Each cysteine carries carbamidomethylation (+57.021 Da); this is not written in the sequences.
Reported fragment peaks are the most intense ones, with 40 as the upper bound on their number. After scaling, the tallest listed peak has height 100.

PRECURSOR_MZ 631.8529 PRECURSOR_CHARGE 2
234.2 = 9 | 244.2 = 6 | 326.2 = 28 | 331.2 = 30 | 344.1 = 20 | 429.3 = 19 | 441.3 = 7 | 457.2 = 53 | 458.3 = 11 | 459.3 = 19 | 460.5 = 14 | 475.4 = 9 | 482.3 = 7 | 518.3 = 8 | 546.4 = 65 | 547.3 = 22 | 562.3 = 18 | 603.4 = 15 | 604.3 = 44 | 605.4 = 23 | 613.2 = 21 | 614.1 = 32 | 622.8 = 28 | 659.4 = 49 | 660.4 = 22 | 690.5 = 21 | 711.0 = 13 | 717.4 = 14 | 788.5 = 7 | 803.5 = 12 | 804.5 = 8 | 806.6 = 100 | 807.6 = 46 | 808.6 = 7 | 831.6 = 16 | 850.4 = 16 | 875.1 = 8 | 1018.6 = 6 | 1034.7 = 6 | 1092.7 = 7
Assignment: [Formyl]-LSDIFLSKPSK
Conf.: 90%
Modifications: formylation on the N-terminus; Intensity explained: 73%; Cleavages seen: 8 of 10; Neutral mass: 1261.691 Da; Residues whose order the peaks leave open: L1-S2, S10-K11
Peak annotations: y2 at 234.2, y3 at 331.2, y4 at 459.3, y5 at 546.4, y6 at 659.4, y7 at 806.6, y9 at 1034.7, b3 at 344.1, b4 at 457.2, b5 at 604.3, b6 at 717.4, b7 at 804.5, y4-18 at 441.3, y7-18 at 788.5, b3-18 at 326.2, a4 at 429.3, precursor-18^2 at 622.8, b4 iso1 at 458.3, y5 iso1 at 547.3, b5 iso1 at 605.4, y6 iso1 at 660.4, y7 iso1 at 807.6

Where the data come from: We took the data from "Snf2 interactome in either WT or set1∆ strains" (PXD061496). Material from Saccharomyces cerevisiae was analysed. The sample: material: Snf2-GFP affinity purification; extract: GFP nanobody pull-down, in-gel trypsin digest. Protein cleavage by trypsin. Source instrument: Orbitrap Fusion. Low-resolution MS/MS; allow 0.5 m/z on fragment masses.